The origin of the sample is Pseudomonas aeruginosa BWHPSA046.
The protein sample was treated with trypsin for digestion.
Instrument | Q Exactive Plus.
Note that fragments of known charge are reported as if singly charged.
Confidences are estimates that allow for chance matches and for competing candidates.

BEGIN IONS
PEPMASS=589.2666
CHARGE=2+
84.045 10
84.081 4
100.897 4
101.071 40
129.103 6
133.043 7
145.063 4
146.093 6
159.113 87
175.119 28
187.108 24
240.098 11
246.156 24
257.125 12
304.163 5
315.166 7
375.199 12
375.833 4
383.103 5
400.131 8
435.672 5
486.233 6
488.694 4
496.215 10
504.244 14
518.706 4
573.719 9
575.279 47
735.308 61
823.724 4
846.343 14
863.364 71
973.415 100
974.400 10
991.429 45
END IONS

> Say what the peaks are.
imm E-H2O 84.045; imm Q 101.071; imm C(cam) 133.043; a2 159.113; y1 175.119; b2 187.108; y2 246.156; int. QQ 257.125; b3 315.166; y3 375.199; y4-H2O 486.233; y8^2 496.215; y4 504.244; y5 575.279; y6 735.308; y7-NH3 846.343; y7 863.364; y8-H2O 973.415; y8-NH3 974.400; y8 991.429

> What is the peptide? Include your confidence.
1) SVQQC(+57.02)AEEAR, probability 99%

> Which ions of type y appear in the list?
y1, y2, y3, y4, y5, y6, y7 and y8.

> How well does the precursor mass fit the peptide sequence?
Taking 589.2669 as the calculated m/z, the error equals -0.6 ppm.

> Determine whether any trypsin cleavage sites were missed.
The peptide contains none.

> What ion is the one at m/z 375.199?
The peak at m/z 375.199 is y3: the last 3 residues (EAR), charge 1+.